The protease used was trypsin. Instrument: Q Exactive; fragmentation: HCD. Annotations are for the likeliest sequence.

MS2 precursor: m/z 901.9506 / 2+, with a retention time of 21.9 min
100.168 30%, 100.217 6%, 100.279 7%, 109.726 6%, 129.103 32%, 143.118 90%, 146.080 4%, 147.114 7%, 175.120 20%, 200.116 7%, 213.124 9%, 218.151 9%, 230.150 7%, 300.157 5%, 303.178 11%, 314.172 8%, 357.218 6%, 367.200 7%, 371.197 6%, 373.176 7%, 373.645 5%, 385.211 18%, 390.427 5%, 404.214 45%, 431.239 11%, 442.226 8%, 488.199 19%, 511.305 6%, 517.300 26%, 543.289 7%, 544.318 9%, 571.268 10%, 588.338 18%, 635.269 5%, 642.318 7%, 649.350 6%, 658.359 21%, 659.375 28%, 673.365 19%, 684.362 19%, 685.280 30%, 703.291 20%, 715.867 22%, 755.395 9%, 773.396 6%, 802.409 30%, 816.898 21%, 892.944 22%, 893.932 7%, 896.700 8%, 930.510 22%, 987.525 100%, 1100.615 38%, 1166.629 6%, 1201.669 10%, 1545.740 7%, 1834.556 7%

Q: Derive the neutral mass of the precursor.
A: From (m/z − 1.00728) × 2 we get 1801.887 Da.

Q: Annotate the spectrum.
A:
175.120 → y(1) +R
303.178 → y(2) +Q
431.239 → y(3) +Q
544.318 → y(4) +I
673.365 → y(5) +E
802.409 → y(6) +E
930.510 → y(7) +K
987.525 → y(8) +G
1100.615 → y(9) +I
1201.669 → y(10) +T
658.359 → y(11)++ +N
715.867 → y(12)++ +D
1545.740 → y(13) +D
816.898 → y(14)++ +S
373.176 → b(3) +[Carbamidomethyl]-LSD
488.199 → b(4) +D
703.291 → b(6) +NT
649.350 → y(11)-H2O++
685.280 → b(6)-H2O
143.118 → a(1)
230.150 → a(2)
892.944 → p-H2O++
371.197 → internal EIQ

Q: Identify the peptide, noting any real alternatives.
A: [Carbamidomethyl]-LSDDNTIGKEEIQQR (prob. 0.90)

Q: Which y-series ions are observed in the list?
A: y1, y2, y3, y4, y5, y6, y7, y8, y9, y10, y11, y12, y13 and y14.

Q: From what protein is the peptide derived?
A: Spectrin alpha chain, non-erythrocytic 1 (SPTAN1, Q13813), residues 1830 to 1844.

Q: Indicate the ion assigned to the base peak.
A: m/z 987.525 is assigned as y(8), that is, the last 8 residues (GKEEIQQR), charge 1+.